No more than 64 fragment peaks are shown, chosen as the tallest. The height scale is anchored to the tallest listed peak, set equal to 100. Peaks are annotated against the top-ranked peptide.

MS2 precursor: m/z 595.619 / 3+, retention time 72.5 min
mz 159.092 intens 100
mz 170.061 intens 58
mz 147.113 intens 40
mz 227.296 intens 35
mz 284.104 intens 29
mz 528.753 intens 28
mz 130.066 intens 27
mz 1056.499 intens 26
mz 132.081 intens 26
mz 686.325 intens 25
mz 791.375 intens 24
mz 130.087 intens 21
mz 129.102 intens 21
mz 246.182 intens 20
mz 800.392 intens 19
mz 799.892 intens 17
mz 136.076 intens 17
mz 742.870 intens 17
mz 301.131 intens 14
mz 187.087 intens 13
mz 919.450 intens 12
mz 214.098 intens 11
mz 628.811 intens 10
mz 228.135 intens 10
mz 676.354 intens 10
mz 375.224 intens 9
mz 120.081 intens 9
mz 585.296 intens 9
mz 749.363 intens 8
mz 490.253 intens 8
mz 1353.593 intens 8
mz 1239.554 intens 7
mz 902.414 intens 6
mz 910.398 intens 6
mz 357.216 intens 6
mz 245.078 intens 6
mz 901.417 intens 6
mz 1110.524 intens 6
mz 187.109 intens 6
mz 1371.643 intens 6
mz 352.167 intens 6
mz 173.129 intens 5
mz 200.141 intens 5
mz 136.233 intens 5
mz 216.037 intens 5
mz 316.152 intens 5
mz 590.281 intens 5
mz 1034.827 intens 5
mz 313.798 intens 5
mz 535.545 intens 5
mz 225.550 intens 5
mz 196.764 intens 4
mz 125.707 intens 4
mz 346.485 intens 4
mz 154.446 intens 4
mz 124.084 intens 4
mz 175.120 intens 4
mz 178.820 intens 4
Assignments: [(147.113, "y1 +K"), (246.182, "y2 +V"), (375.224, "y3 +E"), (490.253, "y4 +D"), (676.354, "y6 +SV"), (791.375, "y7 +D"), (1056.499, "y9 +HQ"), (528.753, "y9^2"), (585.296, "y10^2 +L"), (628.811, "y11^2 +S"), (1371.643, "y12 +D"), (686.325, "y12^2"), (742.870, "y13^2 +L"), (799.892, "y14^2 +N"), (301.131, "b2 +WN"), (129.102, "y1-H2O"), (130.087, "y1-NH3"), (357.216, "y3-H2O"), (902.414, "y8-NH3"), (284.104, "b2-NH3"), (187.109, "int SV"), (200.141, "int NL-CO"), (228.135, "int NL"), (245.078, "int DE"), (316.152, "int LDS"), (159.092, "imm. W"), (800.392, "y14^2 isotope")]
Match: WNLDSLHQDSVDEVK [confident]
Modifications: none
Theoretical neutral mass: 1783.8377 Da
Intensity explained: 61%
Bond coverage: 12 of 14
Neutral mass: 1783.835 Da
Cleavage: one end was not made by the enzyme

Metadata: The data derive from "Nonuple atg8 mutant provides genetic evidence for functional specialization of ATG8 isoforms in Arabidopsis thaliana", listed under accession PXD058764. The sample under study is from Arabidopsis thaliana. Experimental condition: strain: Col-0; material: seedlings, 7-day-old; extract: streptavidin pull-down of biotinylated proteins, on-bead trypsin digest. The digestion used trypsin. MS/MS on Orbitrap Exploris 480, fragmentation by HCD.